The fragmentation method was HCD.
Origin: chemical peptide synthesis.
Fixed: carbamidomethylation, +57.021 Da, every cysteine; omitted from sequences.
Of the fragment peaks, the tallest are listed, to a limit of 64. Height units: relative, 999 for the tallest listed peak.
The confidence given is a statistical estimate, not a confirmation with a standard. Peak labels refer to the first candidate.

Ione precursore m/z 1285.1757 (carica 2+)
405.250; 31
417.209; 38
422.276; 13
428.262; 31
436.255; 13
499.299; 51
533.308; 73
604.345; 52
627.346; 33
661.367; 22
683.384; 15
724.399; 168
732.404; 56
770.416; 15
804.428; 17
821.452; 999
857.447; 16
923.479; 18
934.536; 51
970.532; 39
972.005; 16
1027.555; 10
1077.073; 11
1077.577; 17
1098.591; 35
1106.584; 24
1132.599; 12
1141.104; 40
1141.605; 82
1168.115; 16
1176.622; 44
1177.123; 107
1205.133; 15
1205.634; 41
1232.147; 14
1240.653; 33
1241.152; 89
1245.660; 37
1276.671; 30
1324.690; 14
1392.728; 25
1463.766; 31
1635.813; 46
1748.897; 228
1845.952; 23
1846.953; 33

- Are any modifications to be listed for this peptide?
  None to report.

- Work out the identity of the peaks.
    417.21 y5
  627.35 y7
  724.40 y8
  821.45 y9
  934.54 y10
  1106.58 y12
  1324.69 y14
  428.26 b4
  499.30 b5
  683.38 b7
  770.42 b8
  857.45 b9
  970.53 b10
  1027.56 b11
  1098.59 b12
  1245.66 b13
  1392.73 b14
  1463.77 b15
  1635.81 b17
  1748.90 b18
  1845.95 b19
  923.48 b19++
  972.01 b20++
  1077.07 b22++
  1141.10 b23++
  1176.62 b24++
  1205.13 b25++
  1240.65 b26++
  804.43 y9-NH3
  1132.60 b23-NH3++
  1168.12 b24-NH3++
  1232.15 b26-NH3++
  1276.67 parent-NH3++
  405.25 int(LPPP)
  436.26 int(PPLQ)
  533.31 int(PPPLQ)
  604.35 int(PPPLQA)
  1077.58 b22++ iso1
  1141.61 b23++ iso1
  1177.12 b24++ iso1
  1205.63 b25++ iso1
  1241.15 b26++ iso1
  1846.95 b19 iso1

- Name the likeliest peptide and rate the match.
  SALRAPSSSLGAFFAGDLPPPLQAGAA, very high, 99%

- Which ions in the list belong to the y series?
  y5, y7, y8, y9, y10, y12 and y14.

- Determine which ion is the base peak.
  The ion at m/z 821.452 is y9, corresponding to the last 9 residues (PPPLQAGAA), charge 1+.

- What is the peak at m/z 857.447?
  The signal at m/z 857.447 is annotated b9: the first 9 residues (SALRAPSSS), charge 1+.

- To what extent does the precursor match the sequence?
  Error in ppm: +1.2 (calculated m/z 1285.1741).